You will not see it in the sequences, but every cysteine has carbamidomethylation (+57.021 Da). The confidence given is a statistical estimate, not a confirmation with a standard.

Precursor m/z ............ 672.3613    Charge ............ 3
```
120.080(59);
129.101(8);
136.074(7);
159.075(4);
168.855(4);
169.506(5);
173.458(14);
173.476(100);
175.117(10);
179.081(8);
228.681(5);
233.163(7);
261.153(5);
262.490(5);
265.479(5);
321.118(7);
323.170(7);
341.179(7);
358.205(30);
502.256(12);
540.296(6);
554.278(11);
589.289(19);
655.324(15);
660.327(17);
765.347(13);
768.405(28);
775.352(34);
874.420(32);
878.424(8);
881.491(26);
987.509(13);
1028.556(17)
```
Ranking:
* TPELVDIIFLVDASGSPNK (prob. 99%)
PTMs: none | Molecular formula: C91H147N21O30 | Bond coverage: 12 of 18 | Source protein: Collagen alpha-6(VI) chain-like protein (ROHU_011061, A0A498LVS1) | Protein positions: 1163-1181 | Protein's organism: Labeo rohita | Neutral mass: 2014.062 Da
Interpreted peaks: y2 (261.15), y3 (358.21), y5 (502.26), y6 (589.29), y7 (660.33), y8 (775.35), y9 (874.42), y10 (987.51), b5 (540.30), b6 (655.32), b7 (768.41), b8 (881.49), b9 (1028.56), y1-H2O (129.10), y3-NH3 (341.18), internal AS (159.08), internal PELVD (554.28), imm(F) (120.08)

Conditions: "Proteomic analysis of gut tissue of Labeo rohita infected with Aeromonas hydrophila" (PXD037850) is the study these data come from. The biological material was derived from Labeo rohita. Sample details: material: intestine tissue; treatment: vehicle (PBS injection); time: 48 hours post infection. The protease used was trypsin. Fragment spectra were generated by HCD and measured on Orbitrap Fusion.